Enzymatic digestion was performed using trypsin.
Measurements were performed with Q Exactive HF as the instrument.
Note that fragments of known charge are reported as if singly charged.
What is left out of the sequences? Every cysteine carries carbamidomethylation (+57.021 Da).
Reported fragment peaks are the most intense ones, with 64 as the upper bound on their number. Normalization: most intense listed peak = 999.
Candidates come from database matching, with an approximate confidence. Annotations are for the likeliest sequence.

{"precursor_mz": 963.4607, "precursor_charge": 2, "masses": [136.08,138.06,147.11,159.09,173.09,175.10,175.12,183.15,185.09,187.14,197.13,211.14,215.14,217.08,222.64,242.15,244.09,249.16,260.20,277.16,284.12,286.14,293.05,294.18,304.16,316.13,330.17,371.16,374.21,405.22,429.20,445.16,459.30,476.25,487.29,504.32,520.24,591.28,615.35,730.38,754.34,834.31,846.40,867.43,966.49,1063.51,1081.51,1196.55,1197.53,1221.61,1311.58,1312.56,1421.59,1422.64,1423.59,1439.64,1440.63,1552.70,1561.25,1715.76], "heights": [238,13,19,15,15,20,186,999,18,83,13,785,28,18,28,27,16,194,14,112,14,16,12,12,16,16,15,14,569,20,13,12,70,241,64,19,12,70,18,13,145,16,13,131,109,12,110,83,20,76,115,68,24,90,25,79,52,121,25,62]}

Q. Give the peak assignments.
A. 136.08 imm Y | 173.09 int(TA) | 175.12 y1+ | 183.15 a2+ | 211.14 b2+ | 217.08 int(DT) | 242.15 int(LQ) | 244.09 int(QD) | 249.16 int(IY-CO) | 277.16 int(IY) | 304.16 y2+ | 374.21 b3+ | 405.22 int(YLQ) | 445.16 int(DDDV) | 459.30 a4+ | 476.25 y4+ | 487.29 b4+ | 520.24 int(YLQD) | 591.28 y5+ | 615.35 b5+ | 730.38 b6+ | 754.34 y6+ | 867.43 y7+ | 966.49 y8+ | 1063.51 y9-H2O+ | 1081.51 y9+ | 1196.55 y10+ | 1311.58 y11+ | 1439.64 y12+ | 1552.70 y13+ | 1715.76 y14+

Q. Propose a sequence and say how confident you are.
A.
#1 PIYLQDDDVLYDTAER, probability 0.99

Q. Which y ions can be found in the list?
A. y1, y2, y4, y5, y6, y7, y8, y9, y10, y11, y12, y13 and y14.

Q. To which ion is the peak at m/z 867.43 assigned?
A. m/z 867.43: y7+, the last 7 residues (LYDTAER), charge 1+.

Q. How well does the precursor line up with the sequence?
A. A theoretical m/z of 963.4600 puts the error at +0.7 ppm.

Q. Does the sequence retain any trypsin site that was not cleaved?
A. The peptide contains none.